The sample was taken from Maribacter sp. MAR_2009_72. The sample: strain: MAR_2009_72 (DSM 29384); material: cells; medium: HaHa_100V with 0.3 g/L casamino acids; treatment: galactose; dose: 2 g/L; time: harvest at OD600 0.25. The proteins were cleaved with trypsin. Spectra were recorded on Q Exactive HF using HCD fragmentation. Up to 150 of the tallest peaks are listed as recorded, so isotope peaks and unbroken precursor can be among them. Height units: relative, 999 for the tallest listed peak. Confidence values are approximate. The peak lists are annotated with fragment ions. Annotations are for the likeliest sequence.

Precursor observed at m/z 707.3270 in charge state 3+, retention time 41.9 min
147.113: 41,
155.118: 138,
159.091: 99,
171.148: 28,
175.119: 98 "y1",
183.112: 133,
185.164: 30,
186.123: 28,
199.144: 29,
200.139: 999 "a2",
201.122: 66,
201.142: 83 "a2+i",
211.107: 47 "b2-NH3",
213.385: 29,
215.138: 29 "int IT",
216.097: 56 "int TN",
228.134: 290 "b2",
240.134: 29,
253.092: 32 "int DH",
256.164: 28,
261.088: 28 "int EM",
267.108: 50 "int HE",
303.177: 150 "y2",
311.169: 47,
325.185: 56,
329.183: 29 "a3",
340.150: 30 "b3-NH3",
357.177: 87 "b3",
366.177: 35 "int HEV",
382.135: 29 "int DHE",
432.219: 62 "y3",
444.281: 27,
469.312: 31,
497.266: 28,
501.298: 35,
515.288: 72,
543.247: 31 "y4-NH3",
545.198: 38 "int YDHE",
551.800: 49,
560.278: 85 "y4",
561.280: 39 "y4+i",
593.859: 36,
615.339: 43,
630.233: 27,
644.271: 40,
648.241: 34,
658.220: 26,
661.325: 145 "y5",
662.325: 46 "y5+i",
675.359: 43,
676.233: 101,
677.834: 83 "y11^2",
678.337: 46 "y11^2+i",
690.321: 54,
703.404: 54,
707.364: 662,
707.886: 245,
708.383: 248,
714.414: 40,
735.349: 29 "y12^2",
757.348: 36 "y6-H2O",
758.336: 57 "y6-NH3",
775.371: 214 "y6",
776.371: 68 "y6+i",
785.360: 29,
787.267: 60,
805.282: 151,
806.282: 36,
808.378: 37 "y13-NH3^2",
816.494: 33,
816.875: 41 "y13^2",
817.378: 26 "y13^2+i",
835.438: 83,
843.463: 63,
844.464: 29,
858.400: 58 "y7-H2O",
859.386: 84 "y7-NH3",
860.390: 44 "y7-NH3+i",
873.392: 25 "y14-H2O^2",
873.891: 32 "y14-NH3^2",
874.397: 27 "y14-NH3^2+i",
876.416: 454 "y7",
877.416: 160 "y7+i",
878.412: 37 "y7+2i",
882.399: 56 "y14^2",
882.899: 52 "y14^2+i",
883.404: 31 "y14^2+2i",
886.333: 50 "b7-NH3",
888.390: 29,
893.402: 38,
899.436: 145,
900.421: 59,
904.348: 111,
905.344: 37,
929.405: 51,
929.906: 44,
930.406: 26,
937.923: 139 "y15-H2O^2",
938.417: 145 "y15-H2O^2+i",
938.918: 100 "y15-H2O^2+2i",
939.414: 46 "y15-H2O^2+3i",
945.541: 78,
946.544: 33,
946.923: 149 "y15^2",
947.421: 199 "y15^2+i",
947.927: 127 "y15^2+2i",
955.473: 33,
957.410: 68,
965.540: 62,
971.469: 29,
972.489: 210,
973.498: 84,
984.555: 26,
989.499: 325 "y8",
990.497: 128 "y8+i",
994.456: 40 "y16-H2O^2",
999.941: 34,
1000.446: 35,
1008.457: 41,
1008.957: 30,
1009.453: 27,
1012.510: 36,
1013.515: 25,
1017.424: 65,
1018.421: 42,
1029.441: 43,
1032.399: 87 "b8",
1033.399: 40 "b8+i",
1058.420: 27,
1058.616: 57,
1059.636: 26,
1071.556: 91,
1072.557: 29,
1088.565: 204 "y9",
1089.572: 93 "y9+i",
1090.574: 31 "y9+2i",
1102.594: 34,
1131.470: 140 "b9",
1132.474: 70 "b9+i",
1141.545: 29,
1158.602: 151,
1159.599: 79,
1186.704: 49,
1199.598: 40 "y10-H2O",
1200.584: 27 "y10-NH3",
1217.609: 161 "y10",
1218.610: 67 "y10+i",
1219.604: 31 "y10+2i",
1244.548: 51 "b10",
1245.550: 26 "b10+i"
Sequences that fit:
1) NIEMYDHEVITNTQEQR: 99%
Modified residues: none; Formula: C88H138N26O33S; Precursor neutral mass: 2118.959 Da
Likely also present: AALSVEEVNGPSIK/2 at m/z 707.38, with 147.113: y1, 256.164: b3, 444.281: y4, 501.298: y5, 714.414: y7, 1158.602: y11